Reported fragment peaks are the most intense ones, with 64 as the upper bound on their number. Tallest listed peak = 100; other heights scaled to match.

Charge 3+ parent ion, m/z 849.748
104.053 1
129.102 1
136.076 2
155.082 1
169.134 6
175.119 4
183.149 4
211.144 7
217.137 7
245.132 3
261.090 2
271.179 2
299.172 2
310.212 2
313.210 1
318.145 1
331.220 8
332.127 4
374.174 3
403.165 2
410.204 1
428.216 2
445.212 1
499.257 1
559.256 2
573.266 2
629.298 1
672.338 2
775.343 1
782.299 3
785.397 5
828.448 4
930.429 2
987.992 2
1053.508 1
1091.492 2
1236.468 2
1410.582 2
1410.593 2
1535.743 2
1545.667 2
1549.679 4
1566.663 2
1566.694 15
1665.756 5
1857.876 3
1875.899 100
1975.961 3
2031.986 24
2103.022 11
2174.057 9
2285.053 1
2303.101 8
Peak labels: no ion series assigned
Best match: no confident match
Observed mass: 2546.222 Da

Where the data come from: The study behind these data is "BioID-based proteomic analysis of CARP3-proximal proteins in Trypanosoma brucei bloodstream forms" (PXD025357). The sample analysed here came from Trypanosoma brucei. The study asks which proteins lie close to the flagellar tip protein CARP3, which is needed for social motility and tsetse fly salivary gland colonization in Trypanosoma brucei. Experimental condition: material: cells; time: bloodstream form. Digestion: trypsin. Acquisition was done on Q Exactive. Fragment m/z values are singly charged equivalents where a charge could be assigned, and as recorded otherwise.